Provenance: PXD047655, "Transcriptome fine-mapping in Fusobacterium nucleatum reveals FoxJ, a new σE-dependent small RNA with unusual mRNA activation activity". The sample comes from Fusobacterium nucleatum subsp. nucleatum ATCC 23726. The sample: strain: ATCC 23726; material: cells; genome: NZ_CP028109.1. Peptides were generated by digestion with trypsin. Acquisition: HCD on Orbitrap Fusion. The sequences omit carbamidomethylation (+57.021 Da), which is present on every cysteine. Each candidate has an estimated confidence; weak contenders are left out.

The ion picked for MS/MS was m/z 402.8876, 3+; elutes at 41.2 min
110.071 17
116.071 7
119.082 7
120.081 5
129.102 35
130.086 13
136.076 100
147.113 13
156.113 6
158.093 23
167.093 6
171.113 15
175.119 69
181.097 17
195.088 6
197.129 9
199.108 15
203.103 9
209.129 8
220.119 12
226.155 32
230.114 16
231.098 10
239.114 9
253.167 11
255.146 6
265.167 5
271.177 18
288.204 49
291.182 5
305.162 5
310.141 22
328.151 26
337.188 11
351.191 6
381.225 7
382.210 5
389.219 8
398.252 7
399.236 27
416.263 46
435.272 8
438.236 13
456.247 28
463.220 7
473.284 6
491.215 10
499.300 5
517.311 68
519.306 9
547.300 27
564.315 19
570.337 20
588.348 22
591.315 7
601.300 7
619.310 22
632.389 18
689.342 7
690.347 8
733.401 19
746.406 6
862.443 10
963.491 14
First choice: KPTEYATQLR [99%]
Formula: C53H87N15O17; Calculated mass: 1205.6404 Da; Precursor error: +0.4 ppm; Bonds covered: 7 of 9; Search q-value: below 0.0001; Source protein: Small ribosomal subunit protein uS4 (rpsD, Q8RE43); Protein positions: 39-48; Taxon: Fusobacterium nucleatum; Neutral mass: 1205.641 Da; Stretches of unproven order: K1-P2, T3-E4
Peak identities: 136.076 (immonium Y); 158.093 (y1-NH3); 171.113 (internal PT-CO); 175.119 (y1); 181.097 (internal PT-H2O); 199.108 (internal PT); 203.103 (internal TE-CO); 209.129 (b2-NH3); 226.155 (b2); 230.114 (internal TQ); 231.098 (internal TE); 271.177 (y2-NH3); 288.204 (y2); 310.141 (internal PTE-H2O); 328.151 (internal PTE); 398.252 (y3-H2O); 399.236 (y3-NH3); 416.263 (y3); 438.236 (b4-H2O); 456.247 (b4); 491.215 (internal PTEY); 499.300 (y4-H2O); 517.311 (y4); 570.337 (y5-H2O); 588.348 (y5); 591.315 (a5); 601.300 (b5-H2O); 619.310 (b5); 690.347 (b6); 733.401 (y6-H2O); 862.443 (y7-H2O); 963.491 (y8-H2O)